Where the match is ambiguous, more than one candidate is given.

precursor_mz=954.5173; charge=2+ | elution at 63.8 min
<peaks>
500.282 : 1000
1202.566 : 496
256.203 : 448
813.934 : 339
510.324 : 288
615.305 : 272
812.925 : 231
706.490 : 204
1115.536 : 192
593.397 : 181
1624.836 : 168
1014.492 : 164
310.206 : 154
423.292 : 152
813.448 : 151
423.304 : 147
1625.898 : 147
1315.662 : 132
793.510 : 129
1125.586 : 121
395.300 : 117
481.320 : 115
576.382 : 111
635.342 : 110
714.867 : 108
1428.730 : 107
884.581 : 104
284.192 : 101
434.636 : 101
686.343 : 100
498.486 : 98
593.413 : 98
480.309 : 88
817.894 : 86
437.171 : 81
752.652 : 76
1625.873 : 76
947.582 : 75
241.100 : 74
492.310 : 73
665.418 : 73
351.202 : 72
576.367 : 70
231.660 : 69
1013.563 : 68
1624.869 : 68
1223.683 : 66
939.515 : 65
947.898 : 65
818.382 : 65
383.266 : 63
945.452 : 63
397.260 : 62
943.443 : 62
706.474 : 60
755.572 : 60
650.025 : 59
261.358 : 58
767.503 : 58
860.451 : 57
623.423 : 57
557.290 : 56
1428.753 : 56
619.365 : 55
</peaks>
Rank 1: [+57.0215]-LLPVLLSTAQEADPEVR (moderate, 70%)
Peaks accounted for:
<peaks>
500.282 : 1000 y4
1202.566 : 496 y11
256.203 : 448 a2
813.934 : 339 unassigned
510.324 : 288 internal-PVLLS
615.305 : 272 y5
812.925 : 231 y15(2+)
706.490 : 204 b6
1115.536 : 192 y10
593.397 : 181 b5
1624.836 : 168 unassigned
1014.492 : 164 y9
310.206 : 154 unassigned
423.292 : 152 internal-LPVL
813.448 : 151 unassigned
423.304 : 147 unassigned
1625.898 : 147 unassigned
1315.662 : 132 y12
793.510 : 129 b7
1125.586 : 121 unassigned
395.300 : 117 unassigned
481.320 : 115 unassigned
576.382 : 111 unassigned
635.342 : 110 unassigned
714.867 : 108 y13(2+)
1428.730 : 107 y13
884.581 : 104 unassigned
284.192 : 101 b2
434.636 : 101 unassigned
686.343 : 100 y6
498.486 : 98 unassigned
593.413 : 98 unassigned
480.309 : 88 b4
817.894 : 86 unassigned
437.171 : 81 unassigned
752.652 : 76 unassigned
1625.873 : 76 y15 M+1
947.582 : 75 b9-18
241.100 : 74 unassigned
492.310 : 73 unassigned
665.418 : 73 unassigned
351.202 : 72 unassigned
576.367 : 70 unassigned
231.660 : 69 unassigned
1013.563 : 68 unassigned
1624.869 : 68 y15
1223.683 : 66 unassigned
939.515 : 65 unassigned
947.898 : 65 unassigned
818.382 : 65 unassigned
383.266 : 63 unassigned
945.452 : 63 unassigned
397.260 : 62 unassigned
943.443 : 62 y8
706.474 : 60 unassigned
755.572 : 60 unassigned
650.025 : 59 unassigned
261.358 : 58 unassigned
767.503 : 58 unassigned
860.451 : 57 y16-18(2+)
623.423 : 57 unassigned
557.290 : 56 unassigned
1428.753 : 56 unassigned
619.365 : 55 unassigned
</peaks>

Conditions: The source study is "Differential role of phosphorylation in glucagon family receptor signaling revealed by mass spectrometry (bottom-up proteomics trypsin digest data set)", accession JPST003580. The analysed material came from Homo sapiens. Conditions of this sample: strain: FreeStyle 293-F; material: cells; treatment: vehicle (DMSO); time: 10 min. The digestion used trypsin.